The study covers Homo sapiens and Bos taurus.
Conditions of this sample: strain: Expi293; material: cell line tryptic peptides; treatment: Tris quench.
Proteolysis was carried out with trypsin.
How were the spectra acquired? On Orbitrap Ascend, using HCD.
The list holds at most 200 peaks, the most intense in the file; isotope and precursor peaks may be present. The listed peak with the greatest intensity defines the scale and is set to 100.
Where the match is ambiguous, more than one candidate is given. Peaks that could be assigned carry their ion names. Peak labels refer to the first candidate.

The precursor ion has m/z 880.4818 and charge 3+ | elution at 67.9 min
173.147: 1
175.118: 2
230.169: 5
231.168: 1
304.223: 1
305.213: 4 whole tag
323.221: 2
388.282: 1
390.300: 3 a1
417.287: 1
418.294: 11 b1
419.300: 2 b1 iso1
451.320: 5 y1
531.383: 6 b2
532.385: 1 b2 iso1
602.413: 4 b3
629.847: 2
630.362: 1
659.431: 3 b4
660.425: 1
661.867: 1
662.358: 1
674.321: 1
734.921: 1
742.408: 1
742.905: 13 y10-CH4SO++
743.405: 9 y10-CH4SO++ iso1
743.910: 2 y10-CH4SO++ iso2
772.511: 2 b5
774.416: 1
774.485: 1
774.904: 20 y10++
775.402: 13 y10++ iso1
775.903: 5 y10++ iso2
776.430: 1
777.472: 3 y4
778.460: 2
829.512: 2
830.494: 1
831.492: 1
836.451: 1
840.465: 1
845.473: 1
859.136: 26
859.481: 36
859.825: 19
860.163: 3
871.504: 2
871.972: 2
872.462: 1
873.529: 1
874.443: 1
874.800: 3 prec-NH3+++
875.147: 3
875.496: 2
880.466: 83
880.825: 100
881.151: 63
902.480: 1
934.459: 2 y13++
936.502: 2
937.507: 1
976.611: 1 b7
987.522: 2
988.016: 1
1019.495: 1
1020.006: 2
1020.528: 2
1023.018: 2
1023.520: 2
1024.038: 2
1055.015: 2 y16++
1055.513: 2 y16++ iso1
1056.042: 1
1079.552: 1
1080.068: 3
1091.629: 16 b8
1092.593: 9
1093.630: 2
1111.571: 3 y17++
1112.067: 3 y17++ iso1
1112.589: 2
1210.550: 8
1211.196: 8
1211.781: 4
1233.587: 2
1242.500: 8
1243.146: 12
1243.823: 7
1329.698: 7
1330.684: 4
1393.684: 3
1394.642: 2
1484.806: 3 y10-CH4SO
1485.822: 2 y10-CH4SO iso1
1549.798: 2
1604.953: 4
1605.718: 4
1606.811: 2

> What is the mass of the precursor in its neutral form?
Result 2638.424 Da; calc: (m/z − 1.00728) × 3.

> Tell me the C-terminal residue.
Residue: lysine (K).

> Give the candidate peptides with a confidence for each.
[+304.2071]-ILAGLGFDPEM[+15.9949]QNRPTQK[+304.2071]
P(correct): 99%
Other candidates: nothing close

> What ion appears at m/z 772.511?
The ion b5 gives the peak at m/z 772.511; it corresponds to the first 5 residues (ILAGL), charge 1+.

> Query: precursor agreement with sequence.
A theoretical m/z of 880.4872 puts the error at -6.1 ppm.

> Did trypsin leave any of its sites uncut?
No.